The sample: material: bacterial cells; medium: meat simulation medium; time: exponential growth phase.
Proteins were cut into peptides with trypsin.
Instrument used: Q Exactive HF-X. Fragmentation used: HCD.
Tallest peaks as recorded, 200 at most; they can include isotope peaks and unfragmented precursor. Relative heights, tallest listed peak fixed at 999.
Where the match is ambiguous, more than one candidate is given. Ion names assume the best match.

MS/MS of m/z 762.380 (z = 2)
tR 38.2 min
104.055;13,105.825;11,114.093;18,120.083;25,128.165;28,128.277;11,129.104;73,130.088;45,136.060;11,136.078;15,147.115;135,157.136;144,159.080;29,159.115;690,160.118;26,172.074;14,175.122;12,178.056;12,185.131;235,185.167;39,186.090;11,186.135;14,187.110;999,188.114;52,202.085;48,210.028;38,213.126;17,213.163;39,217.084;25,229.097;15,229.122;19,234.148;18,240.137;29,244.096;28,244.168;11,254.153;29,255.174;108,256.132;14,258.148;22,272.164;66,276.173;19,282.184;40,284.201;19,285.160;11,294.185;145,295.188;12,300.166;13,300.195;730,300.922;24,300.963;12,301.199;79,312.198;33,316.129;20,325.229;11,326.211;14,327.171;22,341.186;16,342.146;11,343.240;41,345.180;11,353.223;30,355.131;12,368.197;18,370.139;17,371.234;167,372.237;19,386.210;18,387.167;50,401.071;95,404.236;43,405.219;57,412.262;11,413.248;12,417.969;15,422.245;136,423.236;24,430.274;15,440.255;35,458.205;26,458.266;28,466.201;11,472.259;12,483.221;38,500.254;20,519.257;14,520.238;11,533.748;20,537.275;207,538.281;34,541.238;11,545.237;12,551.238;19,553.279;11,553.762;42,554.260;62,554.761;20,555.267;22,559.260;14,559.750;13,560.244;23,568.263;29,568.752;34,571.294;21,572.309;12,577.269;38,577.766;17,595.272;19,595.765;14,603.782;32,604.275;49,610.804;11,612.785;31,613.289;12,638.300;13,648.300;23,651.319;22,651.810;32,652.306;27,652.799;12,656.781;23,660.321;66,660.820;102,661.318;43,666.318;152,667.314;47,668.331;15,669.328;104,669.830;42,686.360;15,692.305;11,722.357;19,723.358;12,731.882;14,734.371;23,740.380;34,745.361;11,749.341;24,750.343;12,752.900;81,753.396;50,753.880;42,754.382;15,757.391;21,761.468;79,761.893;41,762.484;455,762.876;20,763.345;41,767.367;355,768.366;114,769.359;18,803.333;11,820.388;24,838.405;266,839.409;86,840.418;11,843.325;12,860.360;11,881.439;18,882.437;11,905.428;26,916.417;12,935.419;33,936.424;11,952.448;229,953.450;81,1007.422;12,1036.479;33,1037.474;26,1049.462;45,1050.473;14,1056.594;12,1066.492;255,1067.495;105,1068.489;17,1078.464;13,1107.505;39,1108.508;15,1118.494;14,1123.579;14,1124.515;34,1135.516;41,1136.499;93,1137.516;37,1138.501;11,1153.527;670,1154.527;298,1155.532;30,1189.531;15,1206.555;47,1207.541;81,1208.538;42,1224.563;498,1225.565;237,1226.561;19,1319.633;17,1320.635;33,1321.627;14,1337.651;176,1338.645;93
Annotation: immonium F = 120.08, y1-H2O = 129.10, y1-NH3 = 130.09, y1 = 147.12, internal LA-CO = 157.14, internal AS = 159.08, a2 = 159.12, a2 iso1 = 160.12, internal LA = 185.13, internal VL-CO = 185.17, internal NA = 186.09, internal LA iso1 = 186.14, b2 = 187.11, b2 iso1 = 188.11, internal SN = 202.09, internal VL = 213.16, internal NN = 229.10, internal DQ = 244.10, internal LAS-H2O = 254.15, internal LAS = 272.16, y2-H2O = 276.17, b3-H2O = 282.18, internal VLA = 284.20, y2 = 294.19, y2 iso1 = 295.19, b3 = 300.20, b3 iso1 = 301.20, internal SNN = 316.13, a4 = 343.24, b4-H2O = 353.22, b4 = 371.23, b4 iso1 = 372.24, internal LASN = 386.21, internal ASNN = 387.17, y3-H2O = 404.24, y3-NH3 = 405.22, y3 = 422.25, a5 = 430.27, b5-H2O = 440.26, b5 = 458.27, y4-H2O = 519.26, y9++ = 533.75, y4 = 537.28, y4 iso1 = 538.28, y10-H2O++ = 568.26, y10-NH3++ = 568.75, b6 = 572.31, y10++ = 577.27, y10++ iso1 = 577.77, y11-H2O++ = 603.78, y11-NH3++ = 604.28, y11++ = 612.79, y11++ iso1 = 613.29, y12-H2O++ = 660.32, y12-NH3++ = 660.82, y12-NH3++ iso1 = 661.32, y5 = 666.32, y12++ = 669.33, y12++ iso1 = 669.83, b7 = 686.36, b8 = 757.39, y6 = 767.37, y6 iso1 = 768.37, y7-H2O = 820.39, y7 = 838.41, y7 iso1 = 839.41, y7 iso2 = 840.42, y8-NH3 = 935.42, y8-NH3 iso1 = 936.42, y8 = 952.45, y8 iso1 = 953.45, y9-NH3 = 1049.46, y9-NH3 iso1 = 1050.47, y9 = 1066.49, y9 iso1 = 1067.50, y10-H2O = 1135.52, y10-NH3 = 1136.50, y10 = 1153.53, y10 iso1 = 1154.53, y10 iso2 = 1155.53, y11-H2O = 1206.56, y11-NH3 = 1207.54, y11-NH3 iso1 = 1208.54, y11 = 1224.56, y11 iso1 = 1225.57, y11 iso2 = 1226.56, y12-H2O = 1319.63, y12 = 1337.65, y12 iso1 = 1338.65
Sequence: SVLASNNATEDQFK
Assignment confidence: very high
Modifications: none
Elemental formula: C64H102N18O25
Intensity explained: 77%
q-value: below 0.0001
Measured neutral mass: 1522.745 Da
Stretches of unproven order: S1-V2